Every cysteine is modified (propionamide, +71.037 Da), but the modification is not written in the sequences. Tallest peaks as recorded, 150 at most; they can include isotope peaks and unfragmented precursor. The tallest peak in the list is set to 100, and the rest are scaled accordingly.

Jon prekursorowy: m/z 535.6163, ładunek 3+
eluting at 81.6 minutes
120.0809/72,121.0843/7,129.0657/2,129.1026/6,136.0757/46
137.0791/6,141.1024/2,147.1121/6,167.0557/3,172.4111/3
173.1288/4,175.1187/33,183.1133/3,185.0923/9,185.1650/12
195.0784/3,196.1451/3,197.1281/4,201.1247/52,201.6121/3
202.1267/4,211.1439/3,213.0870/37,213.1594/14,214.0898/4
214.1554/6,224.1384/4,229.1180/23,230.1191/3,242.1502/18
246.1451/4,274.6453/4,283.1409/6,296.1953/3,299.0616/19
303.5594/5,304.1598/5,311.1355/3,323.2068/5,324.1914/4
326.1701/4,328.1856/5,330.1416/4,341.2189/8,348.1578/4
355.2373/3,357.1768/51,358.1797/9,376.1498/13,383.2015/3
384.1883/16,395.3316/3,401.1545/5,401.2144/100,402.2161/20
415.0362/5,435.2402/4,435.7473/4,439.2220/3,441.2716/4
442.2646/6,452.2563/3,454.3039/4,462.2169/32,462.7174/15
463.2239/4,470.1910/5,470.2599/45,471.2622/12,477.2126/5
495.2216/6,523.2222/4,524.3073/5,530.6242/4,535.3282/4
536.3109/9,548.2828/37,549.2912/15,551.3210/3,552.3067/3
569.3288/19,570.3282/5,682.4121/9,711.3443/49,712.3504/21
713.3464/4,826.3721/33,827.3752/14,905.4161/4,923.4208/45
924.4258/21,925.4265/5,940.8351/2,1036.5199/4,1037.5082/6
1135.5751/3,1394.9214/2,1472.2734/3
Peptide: DLQLVLPDYFPER
Certainty: confident, 99%
PTMs: none
Formula: C75H113N17O22
Precursor error: +1.5 ppm
Explained intensity: 83%
Bond coverage: 11 of 12
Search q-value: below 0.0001
Source protein: Potassium channel tetramerization domain containing 12 (KCTD12, G3N3D4)
Taxon: Bos taurus
Order not shown by the fragments: D1-L2
Explained peaks: y1 at 175.1187; y2 at 304.1598; y3 at 401.2144; y4 at 548.2828; y4²⁺ at 274.6453; y5 at 711.3443; y6 at 826.3721; y7 at 923.4208; y7²⁺ at 462.2169; y9 at 1135.5751; b2 at 229.1180; b3 at 357.1768; b4 at 470.2599; b5 at 569.3288; b6 at 682.4121; y3-H2O at 383.2015; y3-NH3 at 384.1883; y7-H2O at 905.4161; b5-H2O at 551.3210; b5-NH3 at 552.3067; a2 at 201.1247; a4 at 442.2646; internal-PD-CO at 185.0923; internal-LV-CO at 185.1650; internal-LP at 211.1439; internal-PD at 213.0870; internal-LV at 213.1594; internal-LQ-CO at 214.1554; internal-LQ at 242.1502; internal-LPD at 326.1701; internal-QLV at 341.2189; internal-PDY at 376.1498; internal-LQLV at 454.3039; internal-PDYF at 523.2222; imm. F at 120.0809; imm. Y at 136.0757; imm. F+i at 121.0843; imm. Y+i at 137.0791; a2+i at 202.1267; internal-PD+i at 214.0898; b2+i at 230.1191; b3+i at 358.1797; y3+i at 402.2161; y7²⁺+i at 462.7174; b4+i at 471.2622; y4+i at 549.2912; b5+i at 570.3282; y5+i at 712.3504; y6+i at 827.3752; y7+i at 924.4258; y7+2i at 925.4265

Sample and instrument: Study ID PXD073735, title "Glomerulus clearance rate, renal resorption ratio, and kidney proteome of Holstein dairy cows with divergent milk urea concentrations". Taxon: Bos taurus. Recorded for this sample: strain: German Holstein; material: kidney cortex and medulla; medium: total mixed ration, 15% crude protein. The protease used was trypsin. Mass spectrometer: Q Exactive HF.